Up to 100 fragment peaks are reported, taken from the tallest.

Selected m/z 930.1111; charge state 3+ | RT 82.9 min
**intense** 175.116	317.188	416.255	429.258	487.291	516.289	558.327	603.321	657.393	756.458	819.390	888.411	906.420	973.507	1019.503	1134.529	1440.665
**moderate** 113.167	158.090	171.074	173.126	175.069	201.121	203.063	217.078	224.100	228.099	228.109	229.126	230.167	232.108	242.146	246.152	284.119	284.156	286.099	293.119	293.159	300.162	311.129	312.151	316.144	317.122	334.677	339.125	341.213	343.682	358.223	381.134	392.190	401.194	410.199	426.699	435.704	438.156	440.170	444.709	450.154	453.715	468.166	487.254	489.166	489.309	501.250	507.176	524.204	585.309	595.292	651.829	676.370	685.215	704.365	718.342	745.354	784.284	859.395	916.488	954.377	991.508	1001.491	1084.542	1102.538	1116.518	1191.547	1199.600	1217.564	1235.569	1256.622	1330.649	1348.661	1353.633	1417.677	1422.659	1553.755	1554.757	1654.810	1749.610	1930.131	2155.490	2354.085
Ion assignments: 175.116 [y1 +R]; 246.152 [y2 +A]; 317.188 [y3 +A]; 416.255 [y4 +V]; 487.291 [y5 +A]; 558.327 [y6 +A]; 657.393 [y7 +V]; 756.458 [y8 +V]; 916.488 [y9 +C(+57.02)]; 973.507 [y10 +G]; 487.254 [y10^2]; 1199.600 [y12 +PE]; 1256.622 [y13 +G]; 1353.633 [y14 +N(-17.03)]; 1440.665 [y15 +S]; 1553.755 [y16 +L]; 358.223 [b2 +(+229.16)-GA]; 429.258 [b3 +A]; 516.289 [b4 +S]; 603.321 [b5 +S]; 704.365 [b6 +T]; 819.390 [b7 +D]; 906.420 [b8 +S]; 1019.503 [b9 +L]; 1134.529 [b10 +D]; 1235.569 [b11 +T]; 1348.661 [b12 +L]; 158.090 [y1-NH3]; 229.126 [y2-NH3]; 300.162 [y3-NH3]; 1084.542 [y11-H2O]; 1422.659 [y15-H2O]; 585.309 [b5-H2O]; 888.411 [b8-H2O]; 1001.491 [b9-H2O]; 1116.518 [b10-H2O]; 1217.564 [b11-H2O]; 1330.649 [b12-H2O]; 1417.677 [b13-H2O]; 676.370 [a6]; 991.508 [a9]; 173.126 [internal SL-CO]; 175.069 [internal SS]; 201.121 [internal SL]; 203.063 [internal DS]; 217.078 [internal TD]; 242.146 [internal VAA]; 284.119 [internal GPE]; 316.144 [internal DSL]; 317.122 [internal GC(+57.02)V]; 339.125 [internal SN(-17.03)GP]; 341.213 [internal VVAA]; 381.134 [internal N(-17.03)GPE]; 230.167 [cleaved tag]; 1554.757 [y16 iso1]
Putative peptide: (+229.16)-GAASSTDSLDTLSN(-17.03)GPEGC(+57.02)VVAAVAAR (prob. 75%)

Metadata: The sample under study is from Mus musculus. Conditions of this sample: run type: fraction series; material: striatum; mixed conditions: vehicle + L-dopa and sitagliptin + L-dopa; fraction: fraction 05. Proteins were subjected to digestion with trypsin. The fragmentation method was HCD, and the measurements were made on Orbitrap Exploris 240.